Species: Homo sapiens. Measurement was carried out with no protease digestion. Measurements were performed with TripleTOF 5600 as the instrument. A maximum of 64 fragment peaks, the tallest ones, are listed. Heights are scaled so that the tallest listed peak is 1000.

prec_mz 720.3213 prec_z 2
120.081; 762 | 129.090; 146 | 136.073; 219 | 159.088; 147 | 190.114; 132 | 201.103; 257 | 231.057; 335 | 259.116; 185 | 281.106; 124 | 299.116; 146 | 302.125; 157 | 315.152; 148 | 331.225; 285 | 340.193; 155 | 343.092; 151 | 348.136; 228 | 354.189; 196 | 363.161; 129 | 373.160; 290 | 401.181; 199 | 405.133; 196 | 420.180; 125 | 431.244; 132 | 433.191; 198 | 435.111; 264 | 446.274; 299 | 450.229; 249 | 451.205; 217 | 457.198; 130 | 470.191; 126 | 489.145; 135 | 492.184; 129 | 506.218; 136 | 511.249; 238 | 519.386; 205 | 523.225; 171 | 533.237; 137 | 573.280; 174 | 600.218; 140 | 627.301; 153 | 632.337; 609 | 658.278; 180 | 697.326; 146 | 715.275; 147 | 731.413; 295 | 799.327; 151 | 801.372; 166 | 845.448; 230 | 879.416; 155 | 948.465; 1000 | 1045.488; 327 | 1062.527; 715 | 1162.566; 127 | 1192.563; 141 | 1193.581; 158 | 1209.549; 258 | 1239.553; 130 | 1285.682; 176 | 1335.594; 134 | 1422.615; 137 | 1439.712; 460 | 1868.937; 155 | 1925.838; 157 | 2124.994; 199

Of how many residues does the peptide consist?
12 amino acid residues.

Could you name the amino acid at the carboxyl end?
K (lysine).

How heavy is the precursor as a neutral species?
The calculation (m/z − 1.00728) × 2 returns 1438.628 Da.

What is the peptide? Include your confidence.
DDFNCNVWDALK
Probability correct: 0.99

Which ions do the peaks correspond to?
120.081 imm F | 231.057 b2 | 331.225 y3 | 401.181 int. VWD | 446.274 y4 | 492.184 b4 | 523.225 y9-NH3²⁺ | 632.337 y5 | 731.413 y6 | 845.448 y7 | 948.465 y8 | 1045.488 y9-NH3 | 1062.527 y9 | 1192.563 y10-NH3 | 1193.581 y10-NH3 iso1 | 1209.549 y10

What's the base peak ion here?
Peak m/z 948.465 -> y8: the last 8 residues (CNVWDALK), charge 1+.

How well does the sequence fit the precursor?
The theoretical m/z is 720.3166, which gives an error of +6.5 ppm.

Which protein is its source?
Guanine nucleotide-binding protein G(I)/G(S)/G(T) subunit beta-1 (GNB1, P62873), residues 290 to 301.

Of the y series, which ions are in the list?
y3, y4, y5, y6, y7, y8, y9 and y10.